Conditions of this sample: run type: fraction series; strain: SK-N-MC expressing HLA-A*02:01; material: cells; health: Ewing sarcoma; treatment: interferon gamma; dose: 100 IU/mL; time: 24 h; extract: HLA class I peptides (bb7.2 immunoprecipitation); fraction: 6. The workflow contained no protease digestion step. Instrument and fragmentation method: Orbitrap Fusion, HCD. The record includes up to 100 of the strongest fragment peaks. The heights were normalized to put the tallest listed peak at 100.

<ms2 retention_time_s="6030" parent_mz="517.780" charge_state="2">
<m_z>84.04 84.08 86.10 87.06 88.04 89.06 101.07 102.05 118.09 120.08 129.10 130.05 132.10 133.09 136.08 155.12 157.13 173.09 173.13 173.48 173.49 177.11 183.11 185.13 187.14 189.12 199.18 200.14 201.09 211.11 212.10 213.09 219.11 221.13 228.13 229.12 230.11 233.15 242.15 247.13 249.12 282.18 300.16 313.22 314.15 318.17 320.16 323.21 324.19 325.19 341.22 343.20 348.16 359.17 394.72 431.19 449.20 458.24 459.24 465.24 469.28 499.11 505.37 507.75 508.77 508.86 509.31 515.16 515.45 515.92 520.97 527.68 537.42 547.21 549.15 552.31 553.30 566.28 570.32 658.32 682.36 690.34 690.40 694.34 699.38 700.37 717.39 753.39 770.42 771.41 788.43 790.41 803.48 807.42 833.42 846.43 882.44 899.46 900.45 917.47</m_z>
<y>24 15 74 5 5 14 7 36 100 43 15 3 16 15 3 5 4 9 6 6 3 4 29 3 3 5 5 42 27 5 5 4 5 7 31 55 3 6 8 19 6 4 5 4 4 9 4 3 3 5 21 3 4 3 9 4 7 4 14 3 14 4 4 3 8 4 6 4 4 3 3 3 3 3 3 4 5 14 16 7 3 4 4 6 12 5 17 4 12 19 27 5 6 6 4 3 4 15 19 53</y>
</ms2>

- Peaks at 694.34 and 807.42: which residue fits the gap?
  Delta = 113.08; match: leucine or isoleucine (L/I) (residue mass 113.08).

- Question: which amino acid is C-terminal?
  V, that is, valine.

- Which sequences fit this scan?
    NLLQTFAEV (99%)

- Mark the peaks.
  imm E-H2O (84.04) | imm L/I (86.10) | a1 (87.06) | imm Q (101.07) | imm E (102.05) | y1 (118.09) | imm F (120.08) | internal AE-CO (173.09) | a2 (200.14) | internal AE (201.09) | b2-NH3 (211.11) | internal QT-H2O (212.10) | internal FA (219.11) | internal TF-CO (221.13) | b2 (228.13) | y2-H2O (229.12) | internal QT (230.11) | internal LQ (242.15) | y2 (247.13) | internal TF (249.12) | y3-H2O (300.16) | a3 (313.22) | y3 (318.17) | internal TFA (320.16) | b3-H2O (323.21) | b3-NH3 (324.19) | internal LQT-H2O (325.19) | b3 (341.22) | internal LQT (343.20) | internal FAE (348.16) | internal TFAE (449.20) | y4 (465.24) | b4 (469.28) | parent-H2O 2+ (508.77) | b5-H2O (552.31) | y5 (566.28) | b5 (570.32) | y6 (694.34) | b6-H2O (699.38) | b6 (717.39) | b7-H2O (770.42) | b7-NH3 (771.41) | b7 (788.43) | y7 (807.42) | b8-H2O (899.46) | b8-NH3 (900.45) | b8 (917.47)

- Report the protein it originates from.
  Transcriptional protein SWT1 (SWT1, Q5T5J6), residues 700 to 708.

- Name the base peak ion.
  The annotation at m/z 118.09 is y1, which stands for the last residue (V), charge 1+.

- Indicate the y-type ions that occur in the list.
  y1, y2, y3, y4, y5, y6 and y7.